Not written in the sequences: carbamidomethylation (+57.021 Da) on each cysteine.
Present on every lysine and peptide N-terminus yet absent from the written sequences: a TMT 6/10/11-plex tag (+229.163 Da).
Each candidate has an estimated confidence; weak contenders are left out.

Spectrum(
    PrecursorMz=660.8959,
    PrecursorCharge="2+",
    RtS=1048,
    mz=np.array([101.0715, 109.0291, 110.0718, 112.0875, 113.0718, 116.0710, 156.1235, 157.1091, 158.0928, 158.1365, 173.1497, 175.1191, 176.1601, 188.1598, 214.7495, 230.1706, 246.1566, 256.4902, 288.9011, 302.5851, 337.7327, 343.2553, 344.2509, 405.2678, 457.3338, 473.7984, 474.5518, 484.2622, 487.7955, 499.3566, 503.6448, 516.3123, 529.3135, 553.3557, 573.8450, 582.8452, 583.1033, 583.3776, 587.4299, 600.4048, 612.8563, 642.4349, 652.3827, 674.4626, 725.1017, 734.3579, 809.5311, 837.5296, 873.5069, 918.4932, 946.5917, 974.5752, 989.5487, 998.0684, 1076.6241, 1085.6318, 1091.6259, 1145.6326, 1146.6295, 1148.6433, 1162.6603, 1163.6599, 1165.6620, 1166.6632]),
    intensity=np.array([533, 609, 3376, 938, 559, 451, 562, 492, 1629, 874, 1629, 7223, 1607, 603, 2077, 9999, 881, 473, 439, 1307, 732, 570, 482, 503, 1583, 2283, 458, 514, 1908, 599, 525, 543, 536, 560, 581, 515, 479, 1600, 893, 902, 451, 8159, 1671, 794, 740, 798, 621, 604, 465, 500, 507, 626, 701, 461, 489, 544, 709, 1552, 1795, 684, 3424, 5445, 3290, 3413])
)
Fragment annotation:
ion	m/z
intact tag	230.1706
y1	175.1191
Imm-H	110.0718
b4++	487.7955
p-NH3++	652.3827
y1-NH3	158.0928
Imm-R-NH3	112.0875
b1	587.4299
y2	246.1566
y6	734.3579
b2	674.4626
b4	974.5752
a3	809.5311
b3	837.5296
b6++	573.8450
b5-H2O++	529.3135
y4	484.2622
a4	946.5917
y1-H2O	157.1091
Ranking: {"KSYHTAR": 0.99}
Modified residues: only the fixed ones; Elemental formula: C53[13C]8H99N15[15N]2O15; Calculated monoisotopic mass: 1319.7716 Da; Backbone bonds with an ion: 6 of 6; Protein: Protein kinase C and casein kinase II substrate protein 3 (Pacsin3, Q99JB8); Location: 155-161; Measured neutral mass: 1319.777 Da; Residues whose order the peaks leave open: none

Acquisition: Material from Mus musculus was analysed. The sample: material: skeletal muscle. Protein digestion was performed with trypsin. MS/MS acquired on Q Exactive HF.